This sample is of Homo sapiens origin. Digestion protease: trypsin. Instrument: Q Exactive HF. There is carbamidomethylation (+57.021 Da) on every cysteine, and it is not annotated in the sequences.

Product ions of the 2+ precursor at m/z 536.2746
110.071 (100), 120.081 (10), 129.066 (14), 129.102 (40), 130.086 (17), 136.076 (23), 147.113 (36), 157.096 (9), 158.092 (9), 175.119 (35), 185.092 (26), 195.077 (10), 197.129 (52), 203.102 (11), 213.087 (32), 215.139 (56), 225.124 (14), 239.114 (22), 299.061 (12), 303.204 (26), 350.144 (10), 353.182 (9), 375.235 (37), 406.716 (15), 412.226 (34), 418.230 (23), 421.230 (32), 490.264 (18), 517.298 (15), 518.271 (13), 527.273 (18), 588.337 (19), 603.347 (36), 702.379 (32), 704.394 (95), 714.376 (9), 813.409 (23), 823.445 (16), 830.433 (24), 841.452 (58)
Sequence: [Acetyl]-STHTLDLSR (0.85)
Mods: acetylation on the N-terminus; Theoretical neutral mass: 1070.5356 Da; Precursor error: -0.9 ppm; Precursor neutral mass: 1070.535 Da
Ion assignments:
110.071	H immonium
704.394	y6
841.452	y7
215.139	int. TL
197.129	int. TL-H2O
375.235	y3
603.347	y5
175.119	y1
412.226	y7-H2O^2
213.087	b2-H2O
421.230	y7^2
239.114	int. TH
527.273	prec-H2O^2
490.264	y4
823.445	y7-H2O
203.102	a2
350.144	b3-H2O
158.092	y1-NH3